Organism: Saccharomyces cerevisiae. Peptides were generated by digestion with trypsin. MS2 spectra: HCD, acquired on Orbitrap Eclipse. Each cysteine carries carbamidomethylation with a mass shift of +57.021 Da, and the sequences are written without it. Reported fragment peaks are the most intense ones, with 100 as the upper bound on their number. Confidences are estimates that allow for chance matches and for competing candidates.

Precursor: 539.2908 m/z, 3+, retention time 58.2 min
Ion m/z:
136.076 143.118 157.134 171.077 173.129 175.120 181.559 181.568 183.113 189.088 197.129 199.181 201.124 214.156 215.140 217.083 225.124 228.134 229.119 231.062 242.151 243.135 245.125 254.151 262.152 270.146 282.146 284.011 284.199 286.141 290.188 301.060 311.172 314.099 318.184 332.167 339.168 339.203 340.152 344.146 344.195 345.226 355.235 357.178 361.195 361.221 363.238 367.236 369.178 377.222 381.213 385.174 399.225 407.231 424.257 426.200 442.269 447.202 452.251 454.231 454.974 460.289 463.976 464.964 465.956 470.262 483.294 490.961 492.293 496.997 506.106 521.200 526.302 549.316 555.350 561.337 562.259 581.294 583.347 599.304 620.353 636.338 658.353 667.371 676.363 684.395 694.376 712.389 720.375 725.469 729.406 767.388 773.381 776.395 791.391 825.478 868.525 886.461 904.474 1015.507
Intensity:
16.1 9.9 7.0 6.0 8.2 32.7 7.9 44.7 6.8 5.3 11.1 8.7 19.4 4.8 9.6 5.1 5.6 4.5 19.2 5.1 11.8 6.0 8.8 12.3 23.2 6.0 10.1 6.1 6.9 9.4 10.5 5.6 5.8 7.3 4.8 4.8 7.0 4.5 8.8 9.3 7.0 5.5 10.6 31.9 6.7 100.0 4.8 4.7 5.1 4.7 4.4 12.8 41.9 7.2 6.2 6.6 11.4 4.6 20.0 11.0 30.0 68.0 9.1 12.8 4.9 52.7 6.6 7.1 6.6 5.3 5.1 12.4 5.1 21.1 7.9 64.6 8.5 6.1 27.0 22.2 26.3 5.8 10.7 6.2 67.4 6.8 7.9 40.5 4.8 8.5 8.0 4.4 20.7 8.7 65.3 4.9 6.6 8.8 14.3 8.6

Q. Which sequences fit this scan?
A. IDK(+42.01)ALELDDTVVSR - 98%

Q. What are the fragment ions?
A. 143.118 -> K(ac) immonium, 175.120 -> y1, 189.088 -> internal DT-CO, 201.124 -> a2, 214.156 -> internal K(+42.01)A-CO, 215.140 -> internal LE-CO, 217.083 -> internal DT, 225.124 -> internal LE-H2O, 229.119 -> b2, 231.062 -> internal DD, 242.151 -> internal K(+42.01)A, 243.135 -> internal LE, 245.125 -> y2-NH3, 262.152 -> y2, 286.141 -> internal DK(+42.01), 344.146 -> internal LDD, 344.195 -> y3-NH3, 355.235 -> internal K(+42.01)AL, 357.178 -> internal DK(+42.01)A, 361.221 -> y3, 381.213 -> b3-H2O, 399.225 -> b3, 442.269 -> a4, 452.251 -> b4-H2O, 460.289 -> y4, 470.262 -> b4, 555.350 -> a5, 561.337 -> y5, 583.347 -> b5, 658.353 -> y6-H2O, 676.363 -> y6, 684.395 -> a6, 694.376 -> y12 2+, 712.389 -> b6, 773.381 -> y7-H2O, 791.391 -> y7, 825.478 -> b7, 886.461 -> y8-H2O, 904.474 -> y8, 1015.507 -> y9-H2O